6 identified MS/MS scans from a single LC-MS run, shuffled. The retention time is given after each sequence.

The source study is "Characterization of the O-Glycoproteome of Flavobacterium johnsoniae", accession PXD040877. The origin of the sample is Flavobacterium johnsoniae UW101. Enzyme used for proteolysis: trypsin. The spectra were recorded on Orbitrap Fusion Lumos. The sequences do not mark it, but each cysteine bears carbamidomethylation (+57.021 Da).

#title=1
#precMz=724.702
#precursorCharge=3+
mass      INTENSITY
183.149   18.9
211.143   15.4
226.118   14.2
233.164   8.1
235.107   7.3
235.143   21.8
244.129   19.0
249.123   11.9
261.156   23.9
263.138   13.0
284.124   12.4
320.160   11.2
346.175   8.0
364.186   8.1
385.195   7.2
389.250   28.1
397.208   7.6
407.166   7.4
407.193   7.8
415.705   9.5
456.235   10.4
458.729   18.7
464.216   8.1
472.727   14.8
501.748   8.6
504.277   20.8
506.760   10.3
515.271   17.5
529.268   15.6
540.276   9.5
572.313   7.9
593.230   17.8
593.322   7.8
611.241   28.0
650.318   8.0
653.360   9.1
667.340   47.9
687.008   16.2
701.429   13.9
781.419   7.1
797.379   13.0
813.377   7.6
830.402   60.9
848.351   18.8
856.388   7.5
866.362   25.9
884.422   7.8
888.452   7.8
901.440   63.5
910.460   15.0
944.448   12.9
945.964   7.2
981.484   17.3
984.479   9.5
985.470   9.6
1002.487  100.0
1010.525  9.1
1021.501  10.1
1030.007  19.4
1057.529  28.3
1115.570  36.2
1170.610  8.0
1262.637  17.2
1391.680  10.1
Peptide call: LPADKQQEFLTAYYDKNK
ID confidence: very high
Peak assignments:
- y2 +NK, 261.16
- y3 +K, 389.25
- y4 +D, 504.28
- y5 +Y, 667.34
- y6 +Y, 830.40
- y6(2+), 415.71
- y7 +A, 901.44
- y8 +T, 1002.49
- y8(2+), 501.75
- y9 +L, 1115.57
- y10 +F, 1262.64
- y11 +E, 1391.68
- y14(2+) +KQQ, 888.45
- y15(2+) +D, 945.96
- y16(2+) +A, 981.48
- y17(2+) +P, 1030.01
- y17(3+), 687.01
- b2 +LP, 211.14
- b4 +AD, 397.21
- b6 +KQ, 653.36
- b7 +Q, 781.42
- b8 +E, 910.46
- b9 +F, 1057.53
- b9(2+), 529.27
- b10 +L, 1170.61
- y2-NH3, 244.13
- y5-NH3, 650.32
- y6-NH3, 813.38
- y6-NH3(2+), 407.19
- y8-H2O, 984.48
- y8-NH3, 985.47
- y17-NH3(2+), 1021.50
- a2, 183.15
- int(AY), 235.11
- int(PAD), 284.12
- int(PADKQ), 540.28
Eluted at 31.7 min

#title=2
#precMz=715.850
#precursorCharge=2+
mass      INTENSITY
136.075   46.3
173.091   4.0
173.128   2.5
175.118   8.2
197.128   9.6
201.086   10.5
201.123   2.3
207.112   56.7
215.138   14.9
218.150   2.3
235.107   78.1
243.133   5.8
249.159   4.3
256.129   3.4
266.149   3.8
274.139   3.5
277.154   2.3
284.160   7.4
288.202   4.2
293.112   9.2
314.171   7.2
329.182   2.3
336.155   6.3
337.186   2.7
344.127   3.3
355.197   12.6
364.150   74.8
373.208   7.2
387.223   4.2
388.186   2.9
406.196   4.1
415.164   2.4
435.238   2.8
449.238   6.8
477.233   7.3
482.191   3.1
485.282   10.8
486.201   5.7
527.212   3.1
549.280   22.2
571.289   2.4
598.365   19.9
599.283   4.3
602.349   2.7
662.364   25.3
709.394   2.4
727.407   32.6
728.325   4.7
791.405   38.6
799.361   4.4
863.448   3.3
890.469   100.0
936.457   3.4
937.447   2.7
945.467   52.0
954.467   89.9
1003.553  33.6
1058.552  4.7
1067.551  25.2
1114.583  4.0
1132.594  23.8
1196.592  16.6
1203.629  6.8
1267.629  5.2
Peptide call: YAEIYEINM[Oxidation]LR
ID confidence: very high
Peak assignments:
- y1 +R, 175.12
- y2 +L, 288.20
- y3 +M[Oxidation], 435.24
- y4 +N, 549.28
- y5 +I, 662.36
- y6 +E, 791.41
- y7 +Y, 954.47
- y8 +I, 1067.55
- y9 +E, 1196.59
- y10 +A, 1267.63
- b2 +YA, 235.11
- b3 +E, 364.15
- b4 +I, 477.23
- y4-CH4SO, 485.28
- y5-CH4SO, 598.37
- y6-CH4SO, 727.41
- y7-CH4SO, 890.47
- y7-H2O, 936.46
- y7-NH3, 937.45
- y8-CH4SO, 1003.55
- y9-CH4SO, 1132.59
- y10-CH4SO, 1203.63
- a2, 207.11
- a3, 336.16
- a4, 449.24
- int(AE-CO), 173.09
- int(AE), 201.09
- int(EI-CO), 215.14
- int(EI), 243.13
- int(IY-CO), 249.16
- int(IY), 277.15
- int(YE), 293.11
- int(AEI), 314.17
- int(EIY-H2O), 388.19
- int(EIY), 406.20
- Imm-Y, 136.08
Eluted at 39.0 min

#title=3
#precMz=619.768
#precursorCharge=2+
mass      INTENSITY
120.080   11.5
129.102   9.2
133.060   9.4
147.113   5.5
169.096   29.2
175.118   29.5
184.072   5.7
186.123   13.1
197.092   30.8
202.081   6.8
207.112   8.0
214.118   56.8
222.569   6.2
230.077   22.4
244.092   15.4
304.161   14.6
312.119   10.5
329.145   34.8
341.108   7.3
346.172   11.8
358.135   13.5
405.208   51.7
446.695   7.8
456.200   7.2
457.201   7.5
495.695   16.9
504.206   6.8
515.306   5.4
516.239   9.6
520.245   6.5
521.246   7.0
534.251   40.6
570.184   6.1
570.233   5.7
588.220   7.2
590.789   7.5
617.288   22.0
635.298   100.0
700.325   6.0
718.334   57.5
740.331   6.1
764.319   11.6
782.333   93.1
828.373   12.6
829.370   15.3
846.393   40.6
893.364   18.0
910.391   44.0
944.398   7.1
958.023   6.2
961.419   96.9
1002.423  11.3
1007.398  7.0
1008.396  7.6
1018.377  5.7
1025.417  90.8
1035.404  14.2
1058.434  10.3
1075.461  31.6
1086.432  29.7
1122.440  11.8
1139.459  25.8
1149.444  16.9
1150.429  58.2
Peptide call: VNDQM[Oxidation]TETER
ID confidence: very high
Peak assignments:
- y1 +R, 175.12
- y2 +E, 304.16
- y3 +T, 405.21
- y4 +E, 534.25
- y5 +T, 635.30
- y6 +M[Oxidation], 782.33
- y7 +Q, 910.39
- y8 +D, 1025.42
- y9 +N, 1139.46
- y9(2+), 570.23
- b2 +VN, 214.12
- b3 +D, 329.15
- b4 +Q, 457.20
- y4-H2O, 516.24
- y5-H2O, 617.29
- y6-CH4SO, 718.33
- y6-H2O, 764.32
- y7-CH4SO, 846.39
- y7-NH3, 893.36
- y7-H2O(2+), 446.70
- y8-CH4SO, 961.42
- y8-H2O, 1007.40
- y8-NH3, 1008.40
- y8-H2O(2+), 504.21
- y9-CH4SO, 1075.46
- y9-NH3, 1122.44
- b2-NH3, 197.09
- b3-NH3, 312.12
- a2, 186.12
- int(ND-CO), 202.08
- int(ND), 230.08
- int(DQ), 244.09
- int(NDQ), 358.14
Eluted at 21.9 min

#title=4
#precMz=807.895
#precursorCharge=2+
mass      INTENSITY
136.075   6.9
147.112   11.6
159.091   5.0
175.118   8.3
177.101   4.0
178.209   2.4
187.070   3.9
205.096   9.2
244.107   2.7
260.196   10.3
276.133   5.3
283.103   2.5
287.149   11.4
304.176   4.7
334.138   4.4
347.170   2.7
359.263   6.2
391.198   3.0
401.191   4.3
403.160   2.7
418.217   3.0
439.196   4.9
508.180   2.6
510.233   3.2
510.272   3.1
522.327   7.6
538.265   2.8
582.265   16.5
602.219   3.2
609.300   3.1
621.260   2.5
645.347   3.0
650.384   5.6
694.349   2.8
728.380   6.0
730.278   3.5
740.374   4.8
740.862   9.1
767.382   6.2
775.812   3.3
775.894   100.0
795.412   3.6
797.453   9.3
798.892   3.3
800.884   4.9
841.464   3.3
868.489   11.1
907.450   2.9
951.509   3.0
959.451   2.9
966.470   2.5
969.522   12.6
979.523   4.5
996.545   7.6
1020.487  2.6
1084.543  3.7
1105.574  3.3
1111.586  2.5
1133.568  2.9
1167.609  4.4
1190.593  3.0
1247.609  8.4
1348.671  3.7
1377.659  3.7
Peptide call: FGENGNQAFQYVIK
ID confidence: very high
Peak assignments:
- y1 +K, 147.11
- y2 +I, 260.20
- y3 +V, 359.26
- y4 +Y, 522.33
- y5 +Q, 650.38
- y6 +F, 797.45
- y7 +A, 868.49
- y8 +Q, 996.55
- y10 +GN, 1167.61
- b2 +FG, 205.10
- b3 +E, 334.14
- y8-NH3, 979.52
- b6-NH3, 602.22
- b7-NH3, 730.28
- a2, 177.10
- p-H2O(2+), 798.89
- int(QAF), 347.17
- int(QYV), 391.20
- int(FQY), 439.20
- int(AFQY), 510.23
- int(FQYV), 538.27
- Imm-Y, 136.08
Eluted at 39.4 min

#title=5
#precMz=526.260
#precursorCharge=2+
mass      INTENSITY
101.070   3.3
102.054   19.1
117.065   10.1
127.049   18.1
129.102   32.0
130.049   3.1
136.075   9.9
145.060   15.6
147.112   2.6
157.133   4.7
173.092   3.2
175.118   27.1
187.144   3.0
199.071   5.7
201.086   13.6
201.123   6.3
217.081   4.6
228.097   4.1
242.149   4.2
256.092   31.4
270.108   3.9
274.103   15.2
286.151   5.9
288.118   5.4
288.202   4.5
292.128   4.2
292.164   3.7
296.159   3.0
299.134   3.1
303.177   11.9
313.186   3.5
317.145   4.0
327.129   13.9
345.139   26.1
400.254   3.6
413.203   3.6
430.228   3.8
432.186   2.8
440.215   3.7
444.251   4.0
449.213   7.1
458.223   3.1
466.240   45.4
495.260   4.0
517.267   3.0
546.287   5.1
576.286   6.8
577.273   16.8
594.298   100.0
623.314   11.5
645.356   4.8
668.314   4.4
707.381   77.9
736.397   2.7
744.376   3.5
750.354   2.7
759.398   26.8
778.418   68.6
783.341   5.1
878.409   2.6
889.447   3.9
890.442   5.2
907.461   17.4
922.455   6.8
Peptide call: GSEAIQYQR
ID confidence: very high
Peak assignments:
- y1 +R, 175.12
- y2 +Q, 303.18
- y3 +Y, 466.24
- y4 +Q, 594.30
- y5 +I, 707.38
- y6 +A, 778.42
- y7 +E, 907.46
- b2 +GS, 145.06
- b3 +E, 274.10
- b4 +A, 345.14
- b5 +I, 458.22
- y2-NH3, 286.15
- y3-NH3, 449.21
- y4-H2O, 576.29
- y4-NH3, 577.27
- y7-H2O, 889.45
- y7-NH3, 890.44
- b2-H2O, 127.05
- b3-H2O, 256.09
- b4-H2O, 327.13
- b5-H2O, 440.22
- a2, 117.07
- a4, 317.15
- a5, 430.23
- int(EA-CO), 173.09
- int(SE-H2O), 199.07
- int(EA), 201.09
- int(SE), 217.08
- int(IQ), 242.15
- int(SEA-H2O), 270.11
- int(SEA), 288.12
- int(QY), 292.13
- int(AIQ), 313.19
- Imm-Q, 101.07
- Imm-E, 102.05
- Imm-Y, 136.08
Eluted at 23.0 min

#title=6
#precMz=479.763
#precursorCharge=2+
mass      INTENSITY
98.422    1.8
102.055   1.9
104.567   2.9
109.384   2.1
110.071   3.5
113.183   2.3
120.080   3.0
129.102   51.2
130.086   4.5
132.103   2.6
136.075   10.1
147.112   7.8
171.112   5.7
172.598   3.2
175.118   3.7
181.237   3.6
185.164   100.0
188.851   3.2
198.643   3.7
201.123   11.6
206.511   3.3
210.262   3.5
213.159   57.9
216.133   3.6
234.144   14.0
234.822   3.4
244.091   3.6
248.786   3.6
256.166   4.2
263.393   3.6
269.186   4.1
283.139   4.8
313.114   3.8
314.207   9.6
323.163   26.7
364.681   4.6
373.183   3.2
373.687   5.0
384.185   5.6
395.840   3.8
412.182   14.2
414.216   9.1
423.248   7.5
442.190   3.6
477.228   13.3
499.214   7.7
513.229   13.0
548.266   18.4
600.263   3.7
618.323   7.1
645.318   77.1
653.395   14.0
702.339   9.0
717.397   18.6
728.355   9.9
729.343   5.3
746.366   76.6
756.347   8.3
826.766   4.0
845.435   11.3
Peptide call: IVTPANESK
ID confidence: very high
Peak assignments:
- y1 +K, 147.11
- y2 +S, 234.14
- y4 +NE, 477.23
- y5 +A, 548.27
- y6 +P, 645.32
- y6(2+), 323.16
- y7 +T, 746.37
- y7(2+), 373.69
- y8 +V, 845.44
- b2 +IV, 213.16
- b3 +T, 314.21
- y1-H2O, 129.10
- y1-NH3, 130.09
- y2-H2O, 216.13
- y7-H2O, 728.36
- y7-NH3, 729.34
- y7-H2O(2+), 364.68
- y8-H2O(2+), 414.22
- a2, 185.16
- int(VT), 201.12
- int(NE), 244.09
- int(PAN), 283.14
- int(TPAN), 384.19
- int(PANE), 412.18
- int(PANES), 499.21
- Imm-E, 102.06
Eluted at 21.4 min